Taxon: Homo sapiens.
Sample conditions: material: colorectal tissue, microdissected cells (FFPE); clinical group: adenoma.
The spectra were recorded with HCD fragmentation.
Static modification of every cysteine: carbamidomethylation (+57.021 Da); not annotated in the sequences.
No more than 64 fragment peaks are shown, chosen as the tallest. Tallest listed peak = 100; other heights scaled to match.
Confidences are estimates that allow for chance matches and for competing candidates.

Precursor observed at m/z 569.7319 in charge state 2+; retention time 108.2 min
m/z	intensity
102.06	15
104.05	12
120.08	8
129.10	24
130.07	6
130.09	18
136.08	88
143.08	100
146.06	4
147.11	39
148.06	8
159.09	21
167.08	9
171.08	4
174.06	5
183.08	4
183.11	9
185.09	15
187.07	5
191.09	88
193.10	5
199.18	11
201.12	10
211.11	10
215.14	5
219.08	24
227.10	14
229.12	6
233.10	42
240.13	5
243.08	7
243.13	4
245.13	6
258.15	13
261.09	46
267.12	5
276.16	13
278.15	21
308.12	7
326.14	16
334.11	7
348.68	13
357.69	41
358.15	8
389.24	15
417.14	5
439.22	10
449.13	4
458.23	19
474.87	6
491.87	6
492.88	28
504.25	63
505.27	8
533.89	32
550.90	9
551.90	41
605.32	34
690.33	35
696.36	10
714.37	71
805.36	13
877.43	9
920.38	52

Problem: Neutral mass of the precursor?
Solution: 1137.449 Da, from (m/z − 1.00728) × 2.

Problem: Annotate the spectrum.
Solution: y1 = 147.11; y2 = 278.15; y4 = 504.25; y5 = 690.33; y6 = 805.36; y7 = 920.38; b2 = 219.08; b3 = 334.11; b4 = 449.13; y1-H2O = 129.10; y1-NH3 = 130.09; a2 = 191.09; internal PEM = 358.15; internal DDW = 417.14; Imm-E = 102.06; Imm-M = 104.05; Imm-W = 159.09

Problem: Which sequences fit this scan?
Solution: SMDDWPEMK
Reliability: 99%

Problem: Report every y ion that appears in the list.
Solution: y1, y2, y4, y5, y6 and y7.